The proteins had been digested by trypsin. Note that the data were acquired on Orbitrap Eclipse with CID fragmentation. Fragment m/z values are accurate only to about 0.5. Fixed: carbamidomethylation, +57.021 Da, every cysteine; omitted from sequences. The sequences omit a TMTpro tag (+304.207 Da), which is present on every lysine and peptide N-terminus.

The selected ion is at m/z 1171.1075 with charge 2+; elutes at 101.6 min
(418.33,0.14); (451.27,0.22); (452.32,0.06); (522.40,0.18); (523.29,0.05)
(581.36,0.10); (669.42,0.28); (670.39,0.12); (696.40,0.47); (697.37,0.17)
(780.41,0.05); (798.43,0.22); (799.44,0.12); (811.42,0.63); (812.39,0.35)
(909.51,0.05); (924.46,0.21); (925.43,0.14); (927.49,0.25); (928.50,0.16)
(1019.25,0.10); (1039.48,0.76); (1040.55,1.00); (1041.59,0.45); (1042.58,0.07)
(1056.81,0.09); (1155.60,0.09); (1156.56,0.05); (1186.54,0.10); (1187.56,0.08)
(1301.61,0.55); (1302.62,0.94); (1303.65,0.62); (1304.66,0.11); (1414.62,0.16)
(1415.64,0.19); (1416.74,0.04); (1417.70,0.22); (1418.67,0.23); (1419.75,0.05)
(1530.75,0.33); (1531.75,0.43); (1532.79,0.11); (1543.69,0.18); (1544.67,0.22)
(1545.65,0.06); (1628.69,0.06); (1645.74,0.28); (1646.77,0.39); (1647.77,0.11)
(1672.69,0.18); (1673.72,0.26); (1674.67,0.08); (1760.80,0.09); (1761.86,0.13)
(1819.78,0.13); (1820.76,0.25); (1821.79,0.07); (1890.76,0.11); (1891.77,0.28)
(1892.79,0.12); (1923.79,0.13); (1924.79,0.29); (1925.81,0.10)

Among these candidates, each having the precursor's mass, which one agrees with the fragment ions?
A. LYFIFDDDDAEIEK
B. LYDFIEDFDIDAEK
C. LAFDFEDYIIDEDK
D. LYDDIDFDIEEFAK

Candidate D. Matched b and y ions per candidate: 7 for A, 9 for B, 7 for C and 26 for D.

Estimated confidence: confident, 99%
Annotation: b1 418.33 | y1 451.27 | y1+i 452.32 | y2 522.40 | y2+i 523.29 | b2 581.36 | y3 669.42 | y3+i 670.39 | b3 696.40 | b3+i 697.37 | y4-H2O 780.41 | y4 798.43 | y4+i 799.44 | b4 811.42 | b4+i 812.39 | y5-H2O 909.51 | b5 924.46 | b5+i 925.43 | y5 927.49 | y5+i 928.50 | b6 1039.48 | y6 1040.55 | y6+i 1041.59 | y7 1155.60 | y7+i 1156.56 | b7 1186.54 | b7+i 1187.56 | b8 1301.61 | y8 1302.62 | y8+i 1303.65 | b9 1414.62 | y9 1417.70 | y9+i 1418.67 | y10 1530.75 | b10 1543.69 | y11-NH3 1628.69 | y11 1645.74 | b11 1672.69 | y12 1760.80 | b12 1819.78 | b13 1890.76 | y13 1923.79